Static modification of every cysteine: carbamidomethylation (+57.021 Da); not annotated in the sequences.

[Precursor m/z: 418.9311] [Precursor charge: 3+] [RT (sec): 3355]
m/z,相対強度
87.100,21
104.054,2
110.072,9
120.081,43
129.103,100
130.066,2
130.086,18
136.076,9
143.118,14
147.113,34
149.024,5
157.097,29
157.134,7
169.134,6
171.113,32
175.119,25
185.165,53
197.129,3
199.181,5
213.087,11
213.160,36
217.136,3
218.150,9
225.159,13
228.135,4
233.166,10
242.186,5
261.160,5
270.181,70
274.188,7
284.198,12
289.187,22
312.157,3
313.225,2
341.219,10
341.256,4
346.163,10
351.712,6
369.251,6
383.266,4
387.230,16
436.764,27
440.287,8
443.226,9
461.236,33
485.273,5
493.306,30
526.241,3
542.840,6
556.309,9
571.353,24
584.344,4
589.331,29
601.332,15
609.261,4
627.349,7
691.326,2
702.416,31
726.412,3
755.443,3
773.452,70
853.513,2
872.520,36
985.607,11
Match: IGVLVALKGDAAK
Match probability: 99%
Modified residues: none; Formula: C57H103N15O16; Theoretical neutral mass: 1253.7707 Da; Explained intensity: 74%; Cleavages seen: 11 of 12; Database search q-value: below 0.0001; Source protein: Elongation factor Ts (tsf, A1B8E8); Measured neutral mass: 1253.771 Da; Order taken from the database: G9-D10
Ion assignments: 147.113 [y1]; 218.150 [y2]; 289.187 [y3]; 461.236 [y5]; 589.331 [y6]; 702.416 [y7]; 351.712 [y7^2]; 773.452 [y8]; 387.230 [y8^2]; 872.520 [y9]; 436.764 [y9^2]; 985.607 [y10]; 493.306 [y10^2]; 542.840 [y11^2]; 571.353 [y12^2]; 171.113 [b2]; 270.181 [b3]; 383.266 [b4]; 129.103 [y1-18]; 130.086 [y1-17]; 443.226 [y5-18]; 755.443 [y8-18]; 143.118 [a2]; 242.186 [a3]; 157.097 [internal GV]; 185.165 [internal VL-28]; 213.160 [internal VL]; 284.198 [internal LVA]; 313.225 [internal ALK]; 369.251 [internal GVLV]

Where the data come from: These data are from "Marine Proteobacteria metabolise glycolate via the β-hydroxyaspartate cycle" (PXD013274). The biological material was derived from Paracoccus denitrificans PD1222. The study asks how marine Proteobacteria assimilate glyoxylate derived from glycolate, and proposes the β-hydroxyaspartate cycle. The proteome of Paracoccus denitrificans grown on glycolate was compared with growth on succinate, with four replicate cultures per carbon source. Sample details: strain: PD1222; material: cells; time: mid-exponential phase; extract: SDS lysate, tryptic peptides (SP3). Enzyme used for proteolysis: trypsin. The instrument used was Q Exactive.